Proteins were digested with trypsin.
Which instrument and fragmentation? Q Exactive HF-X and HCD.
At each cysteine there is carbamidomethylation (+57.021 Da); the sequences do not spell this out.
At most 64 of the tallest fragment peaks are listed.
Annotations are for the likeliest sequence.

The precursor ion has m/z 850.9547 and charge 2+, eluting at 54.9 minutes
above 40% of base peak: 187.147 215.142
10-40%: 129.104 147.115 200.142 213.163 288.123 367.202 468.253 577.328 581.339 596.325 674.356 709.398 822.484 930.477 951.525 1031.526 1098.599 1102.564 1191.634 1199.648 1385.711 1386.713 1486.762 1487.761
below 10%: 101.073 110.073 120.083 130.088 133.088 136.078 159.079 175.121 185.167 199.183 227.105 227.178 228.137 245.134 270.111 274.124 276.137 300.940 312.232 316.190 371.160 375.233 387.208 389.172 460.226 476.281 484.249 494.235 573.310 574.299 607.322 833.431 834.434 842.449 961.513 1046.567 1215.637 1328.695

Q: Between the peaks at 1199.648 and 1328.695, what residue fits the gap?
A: The gap is 129.047, which matches glutamate (E), residue mass 129.043.

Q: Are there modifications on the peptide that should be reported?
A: The answer is no.

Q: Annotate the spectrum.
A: [(147.115, "y1 +K"), (367.202, "y3 +GY"), (468.253, "y4 +T"), (581.339, "y5 +L"), (709.398, "y6 +Q"), (822.484, "y7 +L"), (951.525, "y8 +E"), (1098.599, "y9 +F"), (1199.648, "y10 +T"), (1328.695, "y11 +E"), (1385.711, "y12 +G"), (1486.762, "y13 +T"), (215.142, "b2 +TI"), (316.190, "b3 +T"), (129.104, "y1-H2O"), (130.088, "y1-NH3"), (484.249, "b5-H2O"), (1102.564, "b10-H2O"), (1215.637, "b11-H2O"), (187.147, "a2"), (159.079, "int TG"), (270.111, "int TGE-H2O"), (288.123, "int TGE"), (389.172, "int TGET"), (101.073, "Imm-Q"), (120.083, "Imm-F"), (136.078, "Imm-Y"), (1386.713, "y12 isotope"), (1487.761, "y13 isotope")]

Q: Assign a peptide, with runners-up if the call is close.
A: TITGETFELQLTGYK
Chance of being right: 0.99

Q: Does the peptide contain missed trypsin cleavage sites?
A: No missed cleavages.

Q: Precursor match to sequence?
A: The m/z should be 850.9407 in theory, so the error is +16.4 ppm.

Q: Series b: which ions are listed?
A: b2 and b3.

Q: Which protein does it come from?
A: DUF5067 domain-containing protein (CKN69_03920, A0A7Z8D010, Carnobacterium divergens), residues 45 to 59.